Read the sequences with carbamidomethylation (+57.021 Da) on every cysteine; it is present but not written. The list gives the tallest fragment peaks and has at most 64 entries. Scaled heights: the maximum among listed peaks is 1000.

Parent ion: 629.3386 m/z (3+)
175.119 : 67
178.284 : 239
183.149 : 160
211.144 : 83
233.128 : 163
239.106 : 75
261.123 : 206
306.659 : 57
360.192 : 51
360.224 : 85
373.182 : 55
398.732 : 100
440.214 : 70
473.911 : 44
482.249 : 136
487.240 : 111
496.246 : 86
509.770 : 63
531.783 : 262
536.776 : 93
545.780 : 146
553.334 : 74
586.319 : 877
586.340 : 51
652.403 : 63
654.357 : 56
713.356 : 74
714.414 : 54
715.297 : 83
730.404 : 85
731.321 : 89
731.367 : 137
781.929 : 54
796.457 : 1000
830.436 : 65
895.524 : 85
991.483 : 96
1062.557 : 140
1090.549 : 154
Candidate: RTDKETPYVPIPEGGVK (good, 90%)
Calculated monoisotopic mass: 1884.9945 Da; Precursor error: -0.3 ppm; Explained intensity: 72%; Cleavages seen: 6 of 16; Measured neutral mass: 1884.994 Da; Order taken from the database: R1-D3, K4-T6, P7-Y8, P10-I11, P12-E13, G14-K17
Fragment assignments:
175.119 : 67 [?]
178.284 : 239 [?]
183.149 : 160 [int(PI-28)]
211.144 : 83 [int(PI)]
233.128 : 163 [int(PY-28)]
239.106 : 75 [?]
261.123 : 206 [int(PY)]
306.659 : 57 [b5-18^2]
360.192 : 51 [int(PYV)]
360.224 : 85 [y4]
373.182 : 55 [b3]
398.732 : 100 [y8^2]
440.214 : 70 [int(PEGGV)]
473.911 : 44 [?]
482.249 : 136 [?]
487.240 : 111 [b8-18^2]
496.246 : 86 [b8^2]
509.770 : 63 [?]
531.783 : 262 [?]
536.776 : 93 [b9-18^2]
545.780 : 146 [b9^2]
553.334 : 74 [?]
586.319 : 877 [y6]
586.340 : 51 [?]
652.403 : 63 [?]
654.357 : 56 [?]
713.356 : 74 [b6-18]
714.414 : 54 [?]
715.297 : 83 [?]
730.404 : 85 [?]
731.321 : 89 [?]
731.367 : 137 [b6]
781.929 : 54 [?]
796.457 : 1000 [y8]
830.436 : 65 [?]
895.524 : 85 [y9]
991.483 : 96 [b8]
1062.557 : 140 [a9]
1090.549 : 154 [b9]

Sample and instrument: Species of origin: Escherichia coli. Conditions of this sample: run type: fraction series; strain: K12; material: affinity pull-down eluate from cell lysate; genotype: SPA-tagged yacL; treatment: anti-FLAG pull-down, bait YacL; extract: sulfo-SDA crosslinked tryptic peptides, peptide size exclusion fraction; fraction: SEC fraction 09. Cleavage enzyme: trypsin. Instrument for these spectra: Orbitrap Fusion Lumos.